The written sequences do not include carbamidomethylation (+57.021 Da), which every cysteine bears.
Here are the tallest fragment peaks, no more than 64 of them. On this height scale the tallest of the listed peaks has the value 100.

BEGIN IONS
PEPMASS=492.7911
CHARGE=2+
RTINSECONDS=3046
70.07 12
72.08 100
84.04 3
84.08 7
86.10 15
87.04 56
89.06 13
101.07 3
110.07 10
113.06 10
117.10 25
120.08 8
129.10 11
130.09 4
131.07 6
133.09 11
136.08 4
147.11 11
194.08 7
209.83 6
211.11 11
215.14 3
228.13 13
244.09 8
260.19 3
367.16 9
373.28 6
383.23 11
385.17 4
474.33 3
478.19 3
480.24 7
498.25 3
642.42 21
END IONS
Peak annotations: 147.11 y1 +K, 260.19 y2 +L, 373.28 y3 +L, 474.33 y4 +T, 642.42 y6 +PA, 228.13 b2 +VQ, 129.10 y1-H2O, 130.09 y1-NH3, 211.11 b2-NH3, 215.14 internal TL, 244.09 internal QD, 383.23 internal PATL, 385.17 internal DPAT, 70.07 immonium P, 72.08 immonium V, 84.04 immonium Q-NH3, 84.08 immonium K-NH3, 86.10 immonium L/I, 101.07 immonium Q
Peptide matches:
1) VQDPATLLK: 99%
PTMs: none
Molecular formula: C44H77N11O14
Precursor mass error: +2.5 ppm
Backbone bonds with an ion: 6 of 8
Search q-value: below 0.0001
Order not shown by the fragments: V1-Q2, P4-A5

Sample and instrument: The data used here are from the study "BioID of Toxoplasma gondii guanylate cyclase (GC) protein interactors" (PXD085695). Sample: Toxoplasma gondii RH. Recorded for this sample: strain: RH; material: tachyzoites (purified from human foreskin fibroblasts); treatment: biotin 160 µM; time: 18 h; medium: D10 medium on human foreskin fibroblasts; extract: streptavidin pull-down of biotinylated proteins, on-bead trypsin digest. Protease for the digest: trypsin. What were the spectra measured on? Q Exactive.